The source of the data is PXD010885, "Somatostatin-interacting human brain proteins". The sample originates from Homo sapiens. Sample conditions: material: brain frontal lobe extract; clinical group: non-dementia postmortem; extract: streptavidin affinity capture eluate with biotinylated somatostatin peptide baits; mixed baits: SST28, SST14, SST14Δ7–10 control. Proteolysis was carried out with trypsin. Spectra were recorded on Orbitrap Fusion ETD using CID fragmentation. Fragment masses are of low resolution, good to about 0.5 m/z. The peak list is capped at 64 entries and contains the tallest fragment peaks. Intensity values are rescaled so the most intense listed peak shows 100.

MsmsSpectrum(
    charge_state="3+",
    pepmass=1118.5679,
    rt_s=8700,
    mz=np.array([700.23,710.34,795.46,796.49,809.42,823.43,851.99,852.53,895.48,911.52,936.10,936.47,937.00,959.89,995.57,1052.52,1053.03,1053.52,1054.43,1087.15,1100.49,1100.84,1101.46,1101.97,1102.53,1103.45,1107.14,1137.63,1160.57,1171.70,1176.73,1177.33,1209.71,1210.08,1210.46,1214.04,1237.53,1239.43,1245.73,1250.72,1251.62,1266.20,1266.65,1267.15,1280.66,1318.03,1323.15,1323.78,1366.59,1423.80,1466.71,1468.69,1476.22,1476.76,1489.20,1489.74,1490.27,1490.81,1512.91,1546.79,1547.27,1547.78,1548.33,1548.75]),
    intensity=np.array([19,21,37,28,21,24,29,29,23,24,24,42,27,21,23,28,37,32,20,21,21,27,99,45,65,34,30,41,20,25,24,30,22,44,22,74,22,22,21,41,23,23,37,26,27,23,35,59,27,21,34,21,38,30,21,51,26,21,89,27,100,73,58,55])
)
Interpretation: (itraq8)-VLYDAEISQIHQSVTDTNVILSMDN(deam)SR (45%) or (itraq8)-VLYDAEISQIHQ(deam)SVTDTNVILSMDNSR (30%) or (itraq8)-VLYDAEISQIHQSVTDTN(deam)VILSMDNSR (10%)
Same sequence; the site is what is uncertain.
Protein's organism: Homo sapiens
Measured neutral mass: 3352.682 Da
Fragment matches (best match): 710.34 -> y6, 795.46 -> b4, 823.43 -> y7, 936.47 -> y8, 995.57 -> b6, 1053.03 -> b16^2, 1160.57 -> b18^2, 1210.08 -> b19^2, 1250.72 -> y11, 1251.62 -> y11 isotope, 1266.65 -> b20^2, 1323.15 -> b21^2, 1323.78 -> b9, 1366.59 -> b22^2, 1466.71 -> y13, 1489.74 -> b24^2, 1547.27 -> b25^2